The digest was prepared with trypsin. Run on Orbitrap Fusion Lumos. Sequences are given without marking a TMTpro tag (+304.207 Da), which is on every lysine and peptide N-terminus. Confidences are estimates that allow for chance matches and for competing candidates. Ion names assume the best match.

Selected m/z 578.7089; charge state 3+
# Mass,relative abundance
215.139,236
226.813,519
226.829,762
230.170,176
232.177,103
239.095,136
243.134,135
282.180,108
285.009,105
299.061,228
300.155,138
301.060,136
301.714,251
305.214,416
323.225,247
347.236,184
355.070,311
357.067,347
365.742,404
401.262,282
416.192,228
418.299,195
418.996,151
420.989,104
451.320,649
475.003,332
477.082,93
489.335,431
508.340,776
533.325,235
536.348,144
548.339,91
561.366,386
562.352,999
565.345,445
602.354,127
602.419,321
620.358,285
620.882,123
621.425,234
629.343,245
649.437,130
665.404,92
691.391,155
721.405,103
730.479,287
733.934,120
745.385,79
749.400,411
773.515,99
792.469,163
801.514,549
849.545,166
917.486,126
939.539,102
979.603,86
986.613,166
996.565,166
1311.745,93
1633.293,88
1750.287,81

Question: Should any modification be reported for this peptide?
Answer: No, none.

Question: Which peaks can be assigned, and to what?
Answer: 451.32 -> y1, 508.34 -> y2, 621.43 -> y3, 489.34 -> b2, 602.42 -> b3, 730.48 -> b4, 801.51 -> b5, 773.52 -> a5, 305.21 -> tag ion

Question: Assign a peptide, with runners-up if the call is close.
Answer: {"AILQAIAQIGK": "confident"}

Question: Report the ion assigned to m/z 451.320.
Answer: The peak at m/z 451.320 is assigned to y1, which represents the last residue (K), charge 1+.

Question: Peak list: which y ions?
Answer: y1, y2 and y3.